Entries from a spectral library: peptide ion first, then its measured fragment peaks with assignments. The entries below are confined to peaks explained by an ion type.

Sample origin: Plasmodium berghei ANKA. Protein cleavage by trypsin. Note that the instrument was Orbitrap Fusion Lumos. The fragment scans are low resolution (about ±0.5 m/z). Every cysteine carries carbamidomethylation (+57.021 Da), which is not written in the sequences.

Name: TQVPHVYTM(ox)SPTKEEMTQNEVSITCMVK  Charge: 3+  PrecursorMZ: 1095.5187
Mz 230.13 Int 100.0 <b2>
Mz 246.21 Int 13.8 <y2>
Mz 329.17 Int 20.5 <b3>
Mz 377.20 Int 13.1 <y3>
Mz 537.14 Int 17.4 <y4>
Mz 563.19 Int 17.2 <b5>
Mz 638.24 Int 41.5 <y5>
Mz 639.11 Int 15.6 <y5 13C>
Mz 662.32 Int 16.1 <b6>
Mz 816.42 Int 12.0 <b21+++>
Mz 838.31 Int 34.0 <y7>
Mz 839.18 Int 15.9 <y7 13C>
Mz 937.40 Int 21.7 <y8>
Mz 1066.38 Int 14.5 <y9>
Mz 1160.37 Int 16.7 <b10>
Mz 1180.45 Int 24.2 <y10>
Mz 1181.46 Int 14.4 <y10 13C>
Mz 1409.48 Int 16.3 <y12>
Confidence in the match: high
Other contenders: TQVPHVYTMSPTKEEM(ox)TQNEVSITCMVK [very low]

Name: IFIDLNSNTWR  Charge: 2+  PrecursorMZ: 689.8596
Mz 159.08 Int 17.0 <immonium W>
Mz 175.09 Int 14.2 <y1>
Mz 233.15 Int 94.8 <a2>
Mz 261.14 Int 56.8 <b2>
Mz 361.08 Int 11.4 <y2>
Mz 374.19 Int 11.0 <b3>
Mz 489.17 Int 17.3 <b4>
Mz 576.10 Int 17.9 <y4>
Mz 646.17 Int 13.3 <y5-NH3>
Mz 663.18 Int 22.2 <y5>
Mz 760.21 Int 11.8 <y6-NH3>
Mz 777.20 Int 53.0 <y6>
Mz 778.15 Int 14.3 <y6 13C>
Mz 890.31 Int 57.3 <y7>
Mz 1005.31 Int 100.0 <y8>
Mz 1006.22 Int 28.6 <y8 13C>
Mz 1118.36 Int 96.8 <y9>
Mz 1119.32 Int 28.9 <y9 13C>
Mz 1265.44 Int 26.0 <y10>
Mz 1266.51 Int 11.3 <y10 13C>
Confidence in the match: very high

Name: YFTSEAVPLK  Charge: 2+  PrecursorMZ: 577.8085
Mz 120.09 Int 48.5 <immonium F>
Mz 129.08 Int 24.8 <y1-H2O>
Mz 147.08 Int 25.0 <y1>
Mz 243.10 Int 6.8 <y2-NH3>
Mz 260.14 Int 10.0 <y2>
Mz 283.16 Int 79.1 <a2>
Mz 311.08 Int 18.2 <b2>
Mz 357.22 Int 100.0 <y3>
Mz 358.17 Int 15.6 <y3 13C>
Mz 412.14 Int 8.5 <b3>
Mz 456.23 Int 9.4 <y4>
Mz 527.25 Int 10.7 <y5>
Mz 568.89 Int 10.4 <parent-H2O++>
Mz 656.33 Int 7.5 <y6>
Mz 743.38 Int 20.5 <y7>
Mz 844.37 Int 45.8 <y8>
Mz 845.35 Int 19.9 <y8 13C>
Mz 991.42 Int 10.1 <y9>
Confidence in the match: very high

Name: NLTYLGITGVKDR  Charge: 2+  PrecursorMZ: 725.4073
Mz 136.07 Int 35.9 <immonium Y>
Mz 175.05 Int 27.2 <y1>
Mz 200.16 Int 51.2 <a2>
Mz 228.11 Int 46.1 <b2>
Mz 311.12 Int 33.2 <b3-H2O>
Mz 329.16 Int 26.0 <b3>
Mz 474.15 Int 26.3 <b4-H2O>
Mz 480.09 Int 38.5 <y9++>
Mz 574.25 Int 22.0 <y5>
Mz 675.31 Int 28.7 <y6>
Mz 845.38 Int 100.0 <y8>
Mz 958.43 Int 53.0 <y9>
Mz 1121.50 Int 55.6 <y10>
Mz 1222.49 Int 54.8 <y11>
Mz 1223.46 Int 20.0 <y11 13C>
Confidence in the match: very high